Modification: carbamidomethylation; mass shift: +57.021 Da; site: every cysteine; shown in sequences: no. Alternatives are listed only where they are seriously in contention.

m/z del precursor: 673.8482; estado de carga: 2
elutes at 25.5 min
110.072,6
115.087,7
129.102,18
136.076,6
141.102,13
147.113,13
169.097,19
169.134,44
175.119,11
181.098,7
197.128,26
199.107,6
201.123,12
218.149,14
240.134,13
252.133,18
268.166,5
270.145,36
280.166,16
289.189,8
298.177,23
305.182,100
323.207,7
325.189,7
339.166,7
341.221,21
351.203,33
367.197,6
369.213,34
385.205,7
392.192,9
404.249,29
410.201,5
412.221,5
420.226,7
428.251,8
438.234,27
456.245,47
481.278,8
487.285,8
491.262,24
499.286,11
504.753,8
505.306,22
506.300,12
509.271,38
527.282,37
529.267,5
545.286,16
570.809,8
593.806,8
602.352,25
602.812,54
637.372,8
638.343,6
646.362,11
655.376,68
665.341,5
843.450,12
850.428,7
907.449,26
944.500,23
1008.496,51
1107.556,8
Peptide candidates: {"AAPVTGGM[Oxidation]GAVLMR": "90%", "AAPVTGGMGAVLM[Oxidation]R": "10%"}
Positional isomers that this scan does not fully resolve.
PTMs: oxidation on M8
Cleavages seen: 6 of 13
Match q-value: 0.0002
Observed mass: 1345.682 Da
Ion assignments for the leading candidate:
115.087 a2
175.119 y1
240.134 b3
504.753 y10++
545.286 y11-H2O++
570.809 y12-CH4SO++
593.806 y12-H2O++
602.812 y12++
665.341 prec-NH3++
843.450 y9-CH4SO
850.428 y8
907.449 y9
944.500 y10-CH4SO
1008.496 y10
1107.556 y11

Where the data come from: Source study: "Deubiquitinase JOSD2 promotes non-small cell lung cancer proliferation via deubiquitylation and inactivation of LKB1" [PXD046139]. The analysed material came from Homo sapiens. Conditions of this sample: material: cell lysate affinity pull-down. The digestion used trypsin. Which instrument and fragmentation? Q Exactive Plus and HCD.